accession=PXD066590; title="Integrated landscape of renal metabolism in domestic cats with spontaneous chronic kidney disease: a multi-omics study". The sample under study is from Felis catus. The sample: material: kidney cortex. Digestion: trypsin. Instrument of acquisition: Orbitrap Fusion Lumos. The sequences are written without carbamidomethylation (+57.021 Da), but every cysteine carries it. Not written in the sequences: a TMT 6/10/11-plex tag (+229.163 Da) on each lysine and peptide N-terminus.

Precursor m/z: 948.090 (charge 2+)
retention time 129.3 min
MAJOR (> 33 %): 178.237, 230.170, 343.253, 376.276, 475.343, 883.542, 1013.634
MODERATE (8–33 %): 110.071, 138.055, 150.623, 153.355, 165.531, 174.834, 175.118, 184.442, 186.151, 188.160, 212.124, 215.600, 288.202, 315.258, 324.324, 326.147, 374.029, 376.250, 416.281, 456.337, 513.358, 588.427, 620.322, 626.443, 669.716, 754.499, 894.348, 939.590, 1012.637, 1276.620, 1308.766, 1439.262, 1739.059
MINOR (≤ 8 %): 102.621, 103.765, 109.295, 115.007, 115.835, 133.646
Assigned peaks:
376.276: y1 +K
475.343: y2 +V
588.427: y3 +I
1012.637: y7
343.253: b1 +I
456.337: b2 +L
513.358: b3 +G
626.443: b4 +I
754.499: b5 +Q
883.542: b6 +E
315.258: a1
326.147: int. PNN
230.170: intact tag
1013.634: y7+i
Leading candidate: ILGIQEPNNVIVK (prob. 99%)
Molecular formula: C81[13C]8H153N19[15N]2O23; Monoisotopic mass: 1894.1657 Da; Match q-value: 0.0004; Taxon: Felis catus; Measured neutral mass: 1894.165 Da